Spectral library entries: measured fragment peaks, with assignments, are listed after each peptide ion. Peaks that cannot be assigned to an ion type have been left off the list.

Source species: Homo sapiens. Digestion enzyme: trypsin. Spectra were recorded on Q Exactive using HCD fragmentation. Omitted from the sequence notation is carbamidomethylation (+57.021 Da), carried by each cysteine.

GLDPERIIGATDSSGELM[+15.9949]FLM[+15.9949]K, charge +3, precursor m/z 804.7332
171.1126: 645 [b2], 173.0918: 155 [int. AT], 217.0812: 184 [int. TD], 233.1324: 152 [int. LM[+15.9949]-CO], 261.1261: 152 [int. LM[+15.9949]], 286.1395: 459 [b3]
294.1479: 593 [y2], 304.1137: 121 [int. TDS], 407.2323: 262 [y3], 407.7130: 159 [y6++], 511.7823: 195 [b10++], 554.3004: 538 [y4]
562.3116: 129 [b11++], 609.3735: 180 [int. PERII], 637.3344: 214 [y5-CH4SO], 701.3350: 612 [y5], 750.4212: 252 [y6-CH4SO], 781.4202: 432 [b7]
799.8772: 126 [b16++], 814.4168: 652 [y6], 856.4199: 129 [b17++], 894.5035: 820 [b8], 936.4851: 484 [y8-CH4SO], 943.4667: 311 [y7]
951.5278: 280 [b9], 1000.4850: 1000 [y8], 1022.5624: 683 [b10], 1032.0244: 189 [y19-CH4SO++], 1055.5248: 149 [y19-NH3++], 1064.0309: 295 [y19++]
1087.5153: 602 [y9], 1089.5430: 165 [y20-CH4SO++], 1110.5476: 206 [y10-CH4SO], 1121.5435: 193 [y20++], 1123.6121: 254 [b11], 1174.5493: 443 [y10]
1225.5829: 172 [y11-CH4SO], 1238.6395: 451 [b12], 1289.5729: 220 [y11], 1325.6771: 129 [b13], 1390.6337: 142 [y12], 1412.6960: 112 [b14]
Confidence: secure, 99%

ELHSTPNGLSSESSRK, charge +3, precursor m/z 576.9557
129.1022: 297 [y1-H2O], 130.0857: 81 [y1-NH3], 147.1129: 166 [y1], 189.0860: 36 [int. ST], 212.1024: 38 [int. PN], 215.1384: 98 [a2]
258.1438: 81 [int. GLS], 347.1767: 120 [y6++], 362.1807: 78 [b3-H2O], 380.1928: 157 [b3], 381.6858: 28 [y7-H2O++], 390.6959: 307 [y7++]
409.6931: 112 [b8-H2O++], 410.1871: 61 [b8-NH3++], 418.6978: 116 [b8++], 447.2361: 85 [y8++], 467.2242: 29 [b4], 475.7500: 30 [y9++]
477.2791: 275 [y4], 509.7488: 33 [b10-H2O++], 550.2582: 173 [b5-H2O], 568.2678: 198 [b5], 570.9521: 548 [precursor-H2O+++], 572.7860: 111 [y11-NH3++]
581.2971: 223 [y11++], 606.3206: 226 [y5], 623.3134: 86 [y12-NH3++], 631.8152: 74 [y12++], 666.3257: 28 [y13-H2O++], 675.3405: 354 [y13++]
693.3521: 393 [y6], 743.8604: 118 [y14++], 762.3705: 64 [y7-H2O], 763.3596: 33 [y7-NH3], 780.3838: 1000 [y7], 818.3780: 202 [b8-H2O]
836.3880: 469 [b8], 931.4632: 34 [b9-H2O], 949.4645: 74 [b9], 950.4824: 74 [y9], 1018.4979: 32 [b10-H2O]
Confidence: secure, 99%

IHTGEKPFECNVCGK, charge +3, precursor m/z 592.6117
129.1022: 650 [y1-H2O], 130.0863: 49 [y1-NH3], 133.0430: 21 [immonium C(cam)], 147.1125: 88 [y1], 159.0760: 67 [int. TG], 186.1233: 24 [y2-H2O]
187.1080: 22 [y2-NH3], 204.1342: 130 [y2], 223.1550: 185 [a2], 239.1136: 61 [int. HT], 240.1343: 74 [int. EK-H2O], 251.1498: 836 [b2]
258.1442: 19 [int. EK], 288.1196: 29 [int. TGE], 315.1683: 20 [int. GEK], 352.1974: 107 [b3], 364.1649: 176 [y3], 416.2142: 31 [int. TGEK]
463.2334: 32 [y4], 520.2495: 54 [b5-H2O], 538.2549: 20 [b5], 554.9163: 790 [y14+++], 555.7388: 134 [y9++], 577.2791: 32 [y5]
586.6069: 846 [precursor-H2O+++], 619.7878: 120 [y10++], 698.3264: 20 [b12-NH3++], 712.8181: 209 [y12++], 737.3051: 137 [y6], 754.3358: 104 [y13-H2O++]
763.3400: 1000 [y13++], 822.8621: 28 [y14-H2O++], 831.8654: 86 [y14++], 866.3433: 125 [y7], 1013.4141: 77 [y8], 1110.4719: 546 [y9]
Confidence: secure, 99%